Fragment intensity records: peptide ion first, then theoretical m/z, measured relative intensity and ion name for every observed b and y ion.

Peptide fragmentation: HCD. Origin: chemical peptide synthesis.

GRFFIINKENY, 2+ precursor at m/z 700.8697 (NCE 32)
182.081 62% y1
214.130 14% b2
296.124 21% y2
311.179 3% b5++
361.198 7% b3
425.167 3% y3
488.790 5% b8++
508.267 31% b4
553.311 74% b9++
610.333 43% b10++
621.351 94% b5
667.305 14% y5
734.435 100% b6
780.389 7% y6
848.478 98% b7
976.573 55% b8
1105.615 24% b9
1187.609 3% y9

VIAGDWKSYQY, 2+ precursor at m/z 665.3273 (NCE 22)
182.081 13% y1
213.160 53% b2
284.197 13% b3
310.140 8% y2
341.218 2% b4
456.245 5% b5
473.203 1% y3
559.251 7% y9++
574.790 22% b10++
615.793 5% y10++
642.325 4% b6
688.330 5% y5
770.420 1% b7
857.452 4% b8
874.409 12% y6
989.436 6% y7
1020.515 18% b9
1046.458 27% y8
1117.495 100% y9
1148.573 14% b10
1230.579 3% y10

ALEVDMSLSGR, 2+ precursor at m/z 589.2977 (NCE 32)
175.119 5% y1
185.128 73% b2
232.140 7% y2
314.171 37% b3
319.172 17% y3
413.239 3% b4
432.257 15% y4
519.289 41% y5
528.266 2% b5
650.329 49% y6
765.356 100% y7
864.424 72% y8
993.467 67% y9

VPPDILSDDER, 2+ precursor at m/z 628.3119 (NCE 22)
197.128 21% b2
304.162 8% y2
522.292 3% b5
530.251 12% y9++
578.778 100% y10++
621.247 4% y5
635.376 2% b6
734.332 4% y6
847.416 2% y7
952.462 4% b9
962.443 2% y8
1059.495 52% y9

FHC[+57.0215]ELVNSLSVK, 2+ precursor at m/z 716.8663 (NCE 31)
147.113 13% y1
246.181 8% y2
285.135 100% b2
333.213 14% y3
445.165 17% b3
446.297 4% y4
494.221 2% b8++
533.329 7% y5
574.208 8% b4
594.279 2% b10++
643.332 41% y11++
647.372 14% y6
687.292 9% b5
746.441 11% y7
786.360 9% b6
859.525 10% y8
900.403 4% b7
987.435 3% b8
988.567 17% y9
1100.519 2% b9
1148.598 62% y10
1187.551 2% b10
1286.620 2% b11

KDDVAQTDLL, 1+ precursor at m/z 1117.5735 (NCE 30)
244.129 33% b2
359.156 26% b3
458.225 53% b4
529.262 63% b5
589.319 9% y5
657.320 58% b6
660.356 6% y6
758.368 30% b7
873.395 100% b8
986.479 71% b9

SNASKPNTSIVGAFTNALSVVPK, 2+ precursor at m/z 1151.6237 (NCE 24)
202.082 11% b2
244.166 100% y2
273.119 25% b3
343.234 33% y3
360.151 48% b4
442.302 7% y4
488.246 42% b5
529.334 15% y5
800.390 7% b8
827.499 6% y8
830.918 28% b17++
887.460 9% b18++
908.004 11% y18++
928.546 8% y9
930.976 13% b19++
972.052 25% y19++
980.510 10% b20++
1000.506 26% b10
1015.568 11% y20++
1030.045 32% b21++
1051.086 7% y21++
1075.615 9% y10
1099.574 37% b11
1156.596 6% b12
1203.673 34% y12
1227.633 16% b13
1302.742 21% y13
1374.701 11% b14
1415.826 10% y14
1475.749 8% b15
1502.858 11% y15
1603.905 6% y16
1815.001 93% y18
1960.013 10% b20

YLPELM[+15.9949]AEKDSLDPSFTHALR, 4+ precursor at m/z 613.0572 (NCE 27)
175.119 1% y1
277.155 18% b2
359.240 2% y3
372.711 1% y6++
464.754 47% y8++
496.299 3% y4
522.267 4% y9++
597.347 6% y5
622.325 2% y11++
649.660 4% y17+++
679.839 2% y12++
692.674 3% y18+++
725.025 100% y19+++
743.886 1% y13++
744.415 3% y6
763.370 2% b6
831.447 3% y7
843.926 2% y15++
917.444 2% y16++
928.500 15% y8
973.986 2% y17++
1043.527 2% y9

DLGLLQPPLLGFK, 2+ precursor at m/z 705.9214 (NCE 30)
147.113 4% y1
229.118 11% b2
286.140 47% b3
294.181 1% y2
351.203 6% y3
399.224 24% b4
464.287 4% y4
512.308 11% b5
640.366 5% b6
674.424 6% y6
771.476 100% y7
899.535 13% y8
1012.619 23% y9
1182.724 4% y11

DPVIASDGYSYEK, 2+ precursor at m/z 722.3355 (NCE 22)
147.113 3% y1
213.087 15% b2
276.155 3% y2
312.155 100% b3
425.239 51% b4
439.219 3% y3
496.277 32% b5
526.251 7% y4
566.761 2% y10++
583.309 6% b6
616.296 6% y11++
664.822 7% y12++
689.314 2% y5
698.336 4% b7
746.336 10% y6
755.357 1% b8
861.362 11% y7
918.420 3% b9
948.395 43% y8
1005.452 1% b10
1019.432 100% y9
1132.516 52% y10
1231.584 7% y11
1297.558 1% b12

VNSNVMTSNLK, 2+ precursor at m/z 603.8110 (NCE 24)
147.113 5% y1
214.119 57% b2
260.197 3% y2
301.151 15% b3
374.240 5% y3
415.194 18% b4
461.272 15% y4
514.262 21% b5
554.277 16% y10++
562.320 32% y5
645.302 4% b6
693.360 100% y6
746.350 1% b7
792.428 30% y7
906.471 23% y8
993.503 84% y9
1060.509 2% b10
1107.546 14% y10